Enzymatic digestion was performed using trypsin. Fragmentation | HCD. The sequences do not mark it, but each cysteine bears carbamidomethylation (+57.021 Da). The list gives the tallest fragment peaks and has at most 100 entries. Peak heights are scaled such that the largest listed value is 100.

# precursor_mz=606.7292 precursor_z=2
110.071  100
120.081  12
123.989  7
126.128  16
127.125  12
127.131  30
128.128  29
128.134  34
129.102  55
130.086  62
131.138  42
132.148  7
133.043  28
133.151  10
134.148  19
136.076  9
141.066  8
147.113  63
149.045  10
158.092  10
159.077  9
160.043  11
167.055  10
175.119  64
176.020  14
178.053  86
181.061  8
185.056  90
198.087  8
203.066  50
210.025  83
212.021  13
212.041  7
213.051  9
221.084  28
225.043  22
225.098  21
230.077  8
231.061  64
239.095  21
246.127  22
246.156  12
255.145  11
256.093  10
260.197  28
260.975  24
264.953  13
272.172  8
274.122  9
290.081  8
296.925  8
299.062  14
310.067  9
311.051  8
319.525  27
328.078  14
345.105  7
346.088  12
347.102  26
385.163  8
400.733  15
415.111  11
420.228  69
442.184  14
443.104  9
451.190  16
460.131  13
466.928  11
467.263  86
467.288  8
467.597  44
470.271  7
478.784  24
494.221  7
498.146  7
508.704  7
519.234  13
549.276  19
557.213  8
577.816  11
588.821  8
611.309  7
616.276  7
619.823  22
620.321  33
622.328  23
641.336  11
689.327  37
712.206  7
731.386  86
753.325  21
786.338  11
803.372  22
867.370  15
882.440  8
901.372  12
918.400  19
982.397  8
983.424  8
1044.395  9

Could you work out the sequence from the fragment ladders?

Precursor: m/z 606.7292; charge: 2+; neutral mass: 1211.444 Da.

From the C-terminus, the y series, with water plus one proton (19.018) as its origin:
y1 147.113: +128.095 = K
y2 260.197: +113.084 = L/I
y3 420.228: +160.031 = C(+57.02)
y4 549.276: +129.048 = E
y6 753.325: +204.049 = a mass that would fit G + M(+15.99)
y7 867.370: +114.045 = N
y8 982.397: +115.027 = D
From the last y ion to the whole peptide (MH+): 230.05 = perhaps D + D

For the b series, read from the N-terminus and start from a proton (1.007):
b2 231.061: +230.054 = perhaps D + D
b3 346.088: +115.027 = D
b4 460.131: +114.043 = N

Together the steps give [230.054 Da]DN[204.049 Da]ECLK, with each open stretch written as its mass. I and L are not distinguished.

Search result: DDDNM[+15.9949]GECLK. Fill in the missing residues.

The gap of 230.054 is DD, calculated 230.054.
The gap of 204.049 is M[+15.9949]G, calculated 204.057.
Whole peptide: calculated 1211.443 Da, measured 1211.444.

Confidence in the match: almost certain
Assigned peaks: y1-H2O (129.102) | y1-NH3 (130.086) | imm C(cam) (133.043) | y1 (147.113) | a2 (203.066) | b2-H2O (213.051) | b2 (231.061) | y2 (260.197) | b3-H2O (328.078) | int. DDN (345.105) | b3 (346.088) | int. GEC (347.102) | y3 (420.228) | b4-NH3 (443.104) | b4 (460.131) | y4 (549.276) | y6-CH4SO (689.327) | y6 (753.325) | y7-CH4SO (803.372) | y7 (867.370) | y8-CH4SO (918.400) | y8 (982.397)